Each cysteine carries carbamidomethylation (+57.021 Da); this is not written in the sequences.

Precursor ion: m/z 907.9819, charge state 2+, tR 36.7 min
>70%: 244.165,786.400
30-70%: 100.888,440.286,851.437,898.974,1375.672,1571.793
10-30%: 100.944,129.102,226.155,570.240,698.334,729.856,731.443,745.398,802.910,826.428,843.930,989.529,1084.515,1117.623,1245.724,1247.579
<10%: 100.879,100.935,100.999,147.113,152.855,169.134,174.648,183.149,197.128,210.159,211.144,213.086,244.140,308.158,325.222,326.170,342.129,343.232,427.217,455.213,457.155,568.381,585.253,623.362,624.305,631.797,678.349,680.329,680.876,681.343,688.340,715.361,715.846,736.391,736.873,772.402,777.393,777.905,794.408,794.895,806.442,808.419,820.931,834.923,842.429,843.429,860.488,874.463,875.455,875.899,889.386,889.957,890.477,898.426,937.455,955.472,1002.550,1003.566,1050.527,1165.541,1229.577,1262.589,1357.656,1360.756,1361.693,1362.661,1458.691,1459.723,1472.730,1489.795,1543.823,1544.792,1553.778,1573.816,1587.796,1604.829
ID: LPDEDKKEEYKPVPK
Chance of being right: 0.99
Alternative assignments: none found
Calculated mass: 1813.9462 Da
Mass error: +1.7 ppm
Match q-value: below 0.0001
Interpreted peaks:
244.165,y2
786.400,b13^2+
898.974,prec-H2O^2+
1571.793,b13
851.437,y14^2+
440.286,y4
1375.672,b11
802.910,y13^2+
1117.623,y9
570.240,b5
745.398,y12^2+
989.529,y8
698.334,b6
226.155,y2-H2O
1247.579,b10
1245.724,y10
1084.515,b9
826.428,b7
129.102,y1-H2O
731.443,y6
736.873,b12^2+
860.488,y7
568.381,y5
688.340,b11^2+
834.923,b14^2+
955.472,b8
1360.756,y11
455.213,b4
147.113,y1
183.149,a2
623.362,y10^2+
326.170,b3
680.876,y11^2+
777.393,b13-H2O^2+
457.155,internal PDED
842.429,y14-H2O^2+
211.144,b2
343.232,y3
1553.778,b13-H2O
585.253,internal PDEDK
736.391,y12-H2O^2+
1472.730,b12
937.455,b8-H2O
1489.795,y12
197.128,internal PV
325.222,y3-H2O
1357.656,b11-H2O
342.129,internal PDE
213.086,internal PD
169.134,internal PV-CO
427.217,a4
1229.577,b10-H2O
308.158,b3-H2O
1587.796,y13-NH3
680.329,b6-H2O
808.419,b7-H2O

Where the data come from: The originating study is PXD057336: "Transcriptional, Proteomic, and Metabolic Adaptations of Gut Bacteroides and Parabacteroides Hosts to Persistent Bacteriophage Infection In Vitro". Protein cleavage by trypsin. Recorded with HCD fragmentation (instrument: Orbitrap Exploris 480).